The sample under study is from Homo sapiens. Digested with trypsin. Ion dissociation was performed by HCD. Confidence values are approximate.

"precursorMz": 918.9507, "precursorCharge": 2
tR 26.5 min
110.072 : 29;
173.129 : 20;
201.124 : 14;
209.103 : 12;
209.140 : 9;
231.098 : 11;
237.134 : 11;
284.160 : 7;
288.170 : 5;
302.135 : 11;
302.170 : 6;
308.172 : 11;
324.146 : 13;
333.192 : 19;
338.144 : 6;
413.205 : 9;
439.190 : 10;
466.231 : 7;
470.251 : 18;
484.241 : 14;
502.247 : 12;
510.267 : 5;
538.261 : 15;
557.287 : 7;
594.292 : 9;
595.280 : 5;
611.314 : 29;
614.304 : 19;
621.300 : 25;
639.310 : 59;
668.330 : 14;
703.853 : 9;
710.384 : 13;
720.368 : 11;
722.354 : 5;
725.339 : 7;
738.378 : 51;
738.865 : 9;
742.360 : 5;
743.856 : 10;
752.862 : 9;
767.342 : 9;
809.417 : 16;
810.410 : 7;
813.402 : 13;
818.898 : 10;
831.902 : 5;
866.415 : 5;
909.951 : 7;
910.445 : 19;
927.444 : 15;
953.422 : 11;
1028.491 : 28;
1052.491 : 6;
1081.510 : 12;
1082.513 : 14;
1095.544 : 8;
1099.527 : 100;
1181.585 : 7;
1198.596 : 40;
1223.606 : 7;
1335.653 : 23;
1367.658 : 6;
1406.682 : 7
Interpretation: TVTEAHVATNAQGSHWK
Confidence: almost certain, 99%
Modifications: none | Formula: C79H121N25O26 | Calculated monoisotopic mass: 1835.8915 Da | Precursor error: -2.5 ppm | Share of listed intensity explained: 87% | Bond coverage: 14 of 16 | Precursor neutral mass: 1835.887 Da
Labelled peaks:
y2 +WK 333.192
y3 +H 470.251
y4 +S 557.287
y5 +G 614.304
y6 +Q 742.360
y7 +A 813.402
y8 +N 927.444
y9 +T 1028.491
y10 +A 1099.527
y11 +V 1198.596
y12 +H 1335.653
y12^2+ 668.330
y13 +A 1406.682
y13^2+ 703.853
y15^2+ +TE 818.898
b2 +TV 201.124
b3 +T 302.170
b5 +EA 502.247
b6 +H 639.310
b7 +V 738.378
b8 +A 809.417
b11 +TNA 1095.544
b12 +Q 1223.606
b14 +GS 1367.658
b15^2+ +H 752.862
y6-17 725.339
y10-18 1081.510
y10-17 1082.513
y11-17 1181.585
b3-18 284.160
b4-18 413.205
b5-18 484.241
b6-18 621.300
b7-18 720.368
b15-18^2+ 743.856
a2 173.129
a6 611.314
a7 710.384
precursor-18^2+ 909.951
int AH 209.103
int HV-28 209.140
int TE 231.098
int HV 237.134
int TEA 302.135
int AHV 308.172
int HW 324.146
int EAH 338.144
int TEAH 439.190
H immonium 110.072